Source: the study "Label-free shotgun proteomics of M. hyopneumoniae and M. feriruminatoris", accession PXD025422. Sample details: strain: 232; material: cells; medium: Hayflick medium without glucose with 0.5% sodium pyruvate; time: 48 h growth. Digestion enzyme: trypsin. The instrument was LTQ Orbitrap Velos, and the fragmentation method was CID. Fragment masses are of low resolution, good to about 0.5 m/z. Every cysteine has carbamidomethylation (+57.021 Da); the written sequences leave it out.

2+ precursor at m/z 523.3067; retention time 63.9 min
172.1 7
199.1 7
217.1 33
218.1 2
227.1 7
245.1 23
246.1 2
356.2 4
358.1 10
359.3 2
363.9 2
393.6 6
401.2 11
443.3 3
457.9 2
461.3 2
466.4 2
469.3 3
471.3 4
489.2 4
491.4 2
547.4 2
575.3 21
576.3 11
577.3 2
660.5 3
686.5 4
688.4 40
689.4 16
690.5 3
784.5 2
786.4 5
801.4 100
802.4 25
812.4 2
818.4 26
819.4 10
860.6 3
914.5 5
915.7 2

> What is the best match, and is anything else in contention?
1) MIIINNLSK, probability 99%

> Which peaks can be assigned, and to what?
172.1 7 ?
199.1 7 ?
217.1 33 a2
218.1 2 ?
227.1 7 b2-18
245.1 23 b2
246.1 2 ?
356.2 4 ?
358.1 10 b3
359.3 2 b3 isotope
363.9 2 ?
393.6 6 ?
401.2 11 y7^2+
443.3 3 ?
457.9 2 ?
461.3 2 y4
466.4 2 ?
469.3 3 ?
471.3 4 b4
489.2 4 ?
491.4 2 ?
547.4 2 ?
575.3 21 y5
576.3 11 ?
577.3 2 ?
660.5 3 ?
686.5 4 ?
688.4 40 y6
689.4 16 y6 isotope
690.5 3 ?
784.5 2 ?
786.4 5 ?
801.4 100 y7
802.4 25 y7 isotope
812.4 2 b7
818.4 26 ?
819.4 10 ?
860.6 3 ?
914.5 5 y8
915.7 2 y8 isotope

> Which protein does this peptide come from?
ABC transporter ATP binding protein (mhp023, Q602C7, Mesomycoplasma hyopneumoniae), residues 1 to 9.

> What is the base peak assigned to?
The signal at m/z 801.4 corresponds to y7, namely the last 7 residues (IINNLSK), charge 1+.